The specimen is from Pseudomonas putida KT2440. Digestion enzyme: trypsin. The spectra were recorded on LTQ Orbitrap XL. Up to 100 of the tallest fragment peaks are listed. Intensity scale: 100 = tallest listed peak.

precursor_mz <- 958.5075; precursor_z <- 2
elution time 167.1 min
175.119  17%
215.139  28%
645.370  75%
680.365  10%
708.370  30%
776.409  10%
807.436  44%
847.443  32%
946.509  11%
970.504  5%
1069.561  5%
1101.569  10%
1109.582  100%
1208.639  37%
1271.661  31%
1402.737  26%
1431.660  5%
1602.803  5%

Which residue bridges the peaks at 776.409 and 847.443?
They sit 71.034 apart, and that matches alanine (A) (residue mass 71.037).

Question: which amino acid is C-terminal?
The residue is arginine (R).

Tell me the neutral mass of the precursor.
First m/z − 1.00728, then × 2: 1915.000 Da.

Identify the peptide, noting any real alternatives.
TLVEAGHVYVAMPPLYR
Probability correct: 99%

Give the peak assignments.
175.119 y1; 215.139 b2; 645.370 y5; 708.370 b7; 776.409 y6; 807.436 b8; 847.443 y7; 946.509 y8; 970.504 b9; 1069.561 b10; 1109.582 y9; 1208.639 y10; 1271.661 b12; 1402.737 y12; 1602.803 y14

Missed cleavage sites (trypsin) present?
There are none.